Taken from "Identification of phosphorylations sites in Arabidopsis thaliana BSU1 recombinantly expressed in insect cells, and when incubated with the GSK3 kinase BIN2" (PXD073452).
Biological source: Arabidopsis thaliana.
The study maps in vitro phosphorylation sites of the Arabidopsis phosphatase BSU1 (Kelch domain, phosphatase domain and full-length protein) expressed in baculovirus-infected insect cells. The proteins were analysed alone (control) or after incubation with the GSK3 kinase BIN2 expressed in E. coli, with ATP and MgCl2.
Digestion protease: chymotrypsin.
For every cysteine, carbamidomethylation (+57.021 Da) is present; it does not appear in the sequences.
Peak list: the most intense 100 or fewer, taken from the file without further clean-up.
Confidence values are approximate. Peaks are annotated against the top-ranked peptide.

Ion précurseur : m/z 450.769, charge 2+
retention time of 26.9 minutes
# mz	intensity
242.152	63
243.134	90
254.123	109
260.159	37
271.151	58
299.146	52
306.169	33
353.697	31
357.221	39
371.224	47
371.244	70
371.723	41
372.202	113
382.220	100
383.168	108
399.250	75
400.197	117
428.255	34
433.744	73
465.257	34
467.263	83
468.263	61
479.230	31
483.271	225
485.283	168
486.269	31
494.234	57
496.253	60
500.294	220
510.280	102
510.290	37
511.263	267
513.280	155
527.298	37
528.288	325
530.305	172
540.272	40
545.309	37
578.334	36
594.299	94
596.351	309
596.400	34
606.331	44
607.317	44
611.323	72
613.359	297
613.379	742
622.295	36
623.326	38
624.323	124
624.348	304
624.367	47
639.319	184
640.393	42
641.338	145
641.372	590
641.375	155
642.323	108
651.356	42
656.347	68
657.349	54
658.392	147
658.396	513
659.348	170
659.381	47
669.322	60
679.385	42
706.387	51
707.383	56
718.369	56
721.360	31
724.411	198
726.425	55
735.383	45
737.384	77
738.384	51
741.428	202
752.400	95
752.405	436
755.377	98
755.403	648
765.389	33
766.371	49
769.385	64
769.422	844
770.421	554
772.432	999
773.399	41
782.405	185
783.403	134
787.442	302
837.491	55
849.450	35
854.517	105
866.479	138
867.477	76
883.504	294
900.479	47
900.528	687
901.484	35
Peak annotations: 242.152 is y2-H2O | 243.134 is y2-NH3 | 260.159 is y2 | 371.244 is a3 | 382.220 is b3-NH3 | 399.250 is b3 | 400.197 is NRE internal | 500.294 is a4 | 510.280 is b4-H2O | 511.263 is b4-NH3 | 513.280 is NREL internal | 528.288 is b4 | 613.379 is a5 | 624.348 is b5-NH3 | 641.372 is b5 | 658.392 is y5 | 752.405 is b6-NH3 | 755.403 is y6-NH3 | 769.422 is b6 | 770.421 is b6 isotope | 772.432 is y6 | 900.528 is prec
Call: KNRELQL (tentative); alternatively KNRELQI (tentative)
Leucine and isoleucine cannot be told apart here.
Precursor neutral mass: 899.523 Da